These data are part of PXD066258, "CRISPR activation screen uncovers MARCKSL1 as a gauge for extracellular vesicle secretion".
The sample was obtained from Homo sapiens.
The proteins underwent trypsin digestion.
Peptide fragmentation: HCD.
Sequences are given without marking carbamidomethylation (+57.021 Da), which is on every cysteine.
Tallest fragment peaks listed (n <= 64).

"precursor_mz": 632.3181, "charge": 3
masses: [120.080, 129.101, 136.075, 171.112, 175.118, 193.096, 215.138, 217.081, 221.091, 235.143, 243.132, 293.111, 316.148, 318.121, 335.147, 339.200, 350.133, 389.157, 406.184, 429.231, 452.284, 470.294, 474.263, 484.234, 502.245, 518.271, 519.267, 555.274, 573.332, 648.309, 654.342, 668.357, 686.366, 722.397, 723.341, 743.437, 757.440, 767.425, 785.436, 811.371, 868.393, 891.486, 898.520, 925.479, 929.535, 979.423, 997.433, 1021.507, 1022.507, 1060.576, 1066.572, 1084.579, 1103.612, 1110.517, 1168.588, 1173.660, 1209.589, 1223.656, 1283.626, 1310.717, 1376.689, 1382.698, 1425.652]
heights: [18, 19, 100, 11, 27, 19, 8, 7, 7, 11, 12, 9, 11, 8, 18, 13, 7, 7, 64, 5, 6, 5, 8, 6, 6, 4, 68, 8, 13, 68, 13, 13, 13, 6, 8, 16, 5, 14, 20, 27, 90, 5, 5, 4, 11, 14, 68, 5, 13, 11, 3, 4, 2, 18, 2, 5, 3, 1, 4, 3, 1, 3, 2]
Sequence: IGLSVSEVIEGYEIACR [99%]
Modified residues: only the fixed ones | Chemical formula: C82H135N21O28S | Error: -9.6 ppm | Bond coverage: 12 of 16 | Precursor neutral mass: 1893.932 Da | Residues the ladder does not order: I1-G2, L3-V5, S6-E7
Interpreted peaks: imm(Y) (136.075) | y7 (868.393) | y4 (519.267) | y5 (648.309) | y8 (997.433) | y3 (406.184) | y6 (811.371) | y1 (175.118) | b8 (785.436) | int GY-CO (193.096) | y2 (335.147) | y9 (1110.517) | b8-H2O (767.425) | y8-H2O (979.423) | b7 (686.366) | b7-H2O (668.357) | int IE (243.132) | b2 (171.112) | y5-NH3++ (316.148) | int YE (293.111) | int IE-CO (215.138) | y2-NH3 (318.121) | int GY (221.091) | int SE (217.081) | int EGY (350.133) | y3-NH3 (389.157) | b5-H2O (452.284) | y4-NH3 (502.245) | a8 (757.440) | b9 (898.520) | int SEVI (429.231) | b5 (470.294) | b11 (1084.579) | y10 (1209.589) | b11-H2O (1066.572) | y12 (1425.652) | b13 (1376.689)